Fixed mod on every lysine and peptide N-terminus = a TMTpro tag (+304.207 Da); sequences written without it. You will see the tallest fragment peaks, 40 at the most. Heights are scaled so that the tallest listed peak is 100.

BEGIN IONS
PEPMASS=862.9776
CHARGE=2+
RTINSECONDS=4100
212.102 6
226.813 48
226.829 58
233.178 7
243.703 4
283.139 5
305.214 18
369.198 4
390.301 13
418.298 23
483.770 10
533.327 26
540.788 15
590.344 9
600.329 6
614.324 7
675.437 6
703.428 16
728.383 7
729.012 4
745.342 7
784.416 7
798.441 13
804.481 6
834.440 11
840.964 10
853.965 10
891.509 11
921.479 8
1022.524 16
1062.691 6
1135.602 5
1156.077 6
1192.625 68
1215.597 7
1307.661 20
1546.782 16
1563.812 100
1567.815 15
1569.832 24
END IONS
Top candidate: IN[Deamidated]GITSPNAYTLR [99%]
Calculated mass: 1723.9429 Da; Explained intensity: 42%; Cleavages seen: 7 of 12; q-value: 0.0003; Source protein: Lipoprotein (Bd3144, Q6MIL1); Protein positions: 54-66; Protein's organism: Bdellovibrio bacteriovorus
Fragment assignments: 283.14: internal-PNA | 305.21: cleaved tag | 369.20: y6^2 | 390.30: a1 | 418.30: b1 | 533.33: b2 | 590.34: b3 | 675.44: a4 | 703.43: b4 | 804.48: b5 | 834.44: y7 | 853.97: precursor-H2O^2 | 891.51: b6 | 921.48: y8 | 1022.52: y9 | 1135.60: y10 | 1192.63: y11 | 1307.66: y12

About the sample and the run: Peptides were produced with trypsin as the protease. Instrument: Orbitrap Fusion Lumos.